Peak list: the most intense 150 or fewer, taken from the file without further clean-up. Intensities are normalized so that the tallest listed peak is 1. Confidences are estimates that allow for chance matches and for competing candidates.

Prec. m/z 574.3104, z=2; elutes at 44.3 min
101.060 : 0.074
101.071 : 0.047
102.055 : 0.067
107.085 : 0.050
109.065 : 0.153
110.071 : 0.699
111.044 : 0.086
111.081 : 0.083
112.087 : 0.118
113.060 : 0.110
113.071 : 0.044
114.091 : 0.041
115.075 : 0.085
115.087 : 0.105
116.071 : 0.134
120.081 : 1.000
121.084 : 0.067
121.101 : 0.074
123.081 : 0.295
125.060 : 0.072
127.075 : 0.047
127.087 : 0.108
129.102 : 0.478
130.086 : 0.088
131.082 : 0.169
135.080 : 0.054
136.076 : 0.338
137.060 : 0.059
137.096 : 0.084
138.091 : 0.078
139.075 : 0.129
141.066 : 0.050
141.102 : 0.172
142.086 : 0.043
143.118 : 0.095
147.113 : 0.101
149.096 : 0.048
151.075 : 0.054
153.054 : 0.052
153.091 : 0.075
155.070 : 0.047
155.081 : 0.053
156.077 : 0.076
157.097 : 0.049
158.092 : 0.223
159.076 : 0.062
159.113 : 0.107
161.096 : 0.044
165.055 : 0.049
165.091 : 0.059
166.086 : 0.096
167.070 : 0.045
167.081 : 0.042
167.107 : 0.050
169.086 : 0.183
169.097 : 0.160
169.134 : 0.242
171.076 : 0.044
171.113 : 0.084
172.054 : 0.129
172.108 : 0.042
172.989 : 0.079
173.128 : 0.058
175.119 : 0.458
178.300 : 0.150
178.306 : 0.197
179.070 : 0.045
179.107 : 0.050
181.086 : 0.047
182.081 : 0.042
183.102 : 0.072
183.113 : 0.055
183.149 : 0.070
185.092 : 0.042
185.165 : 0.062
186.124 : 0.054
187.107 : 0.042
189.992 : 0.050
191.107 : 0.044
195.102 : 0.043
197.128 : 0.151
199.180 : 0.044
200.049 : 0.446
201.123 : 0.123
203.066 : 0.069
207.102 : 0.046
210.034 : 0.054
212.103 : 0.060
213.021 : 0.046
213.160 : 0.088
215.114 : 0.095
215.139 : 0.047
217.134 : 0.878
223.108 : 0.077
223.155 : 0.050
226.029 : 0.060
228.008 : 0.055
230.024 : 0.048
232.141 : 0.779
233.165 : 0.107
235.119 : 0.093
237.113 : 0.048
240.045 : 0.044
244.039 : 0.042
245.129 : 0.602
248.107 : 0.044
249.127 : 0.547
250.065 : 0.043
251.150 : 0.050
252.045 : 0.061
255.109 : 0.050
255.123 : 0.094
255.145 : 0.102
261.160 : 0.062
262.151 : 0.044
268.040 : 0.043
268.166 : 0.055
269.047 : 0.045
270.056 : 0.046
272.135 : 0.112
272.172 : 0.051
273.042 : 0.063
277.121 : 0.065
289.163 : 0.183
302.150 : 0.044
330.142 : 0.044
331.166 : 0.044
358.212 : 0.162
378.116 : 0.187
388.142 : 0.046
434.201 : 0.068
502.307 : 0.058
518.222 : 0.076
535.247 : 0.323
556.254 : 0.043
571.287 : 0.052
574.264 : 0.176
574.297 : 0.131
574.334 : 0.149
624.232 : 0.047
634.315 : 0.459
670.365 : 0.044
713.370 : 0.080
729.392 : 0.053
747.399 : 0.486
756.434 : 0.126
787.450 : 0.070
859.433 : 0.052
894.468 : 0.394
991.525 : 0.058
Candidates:
#1 GVPFLVTSDGR (confident, 99%)
Chemical formula: C51H82N14O16
Theoretical neutral mass: 1146.6033 Da
Error: +2.5 ppm
Intensity explained: 29%
Bonds covered: 8 of 10
Species: Scylla paramamosain
Precursor neutral mass: 1146.606 Da
Order not shown by the fragments: G1-V2, S8-D9
Explained peaks:
mz,ion
120.08,Imm-F
232.14,y2
747.40,y7
129.10,a2
634.32,y6
175.12,y1
894.47,y8
535.25,y5
158.09,y1-NH3
358.21,int(PFL)
112.09,Imm-R-NH3
215.11,y2-NH3
518.22,y5-NH3
434.20,y4
121.08,Imm-F isotope
991.53,y9
729.39,y7-H2O
157.10,b2
330.14,y3-NH3

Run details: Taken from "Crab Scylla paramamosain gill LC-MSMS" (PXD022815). Sample source (organism): Scylla paramamosain. Cleavage enzyme: trypsin. The peptide ions were fragmented by HCD; the mass spectrometer was Orbitrap Fusion Lumos.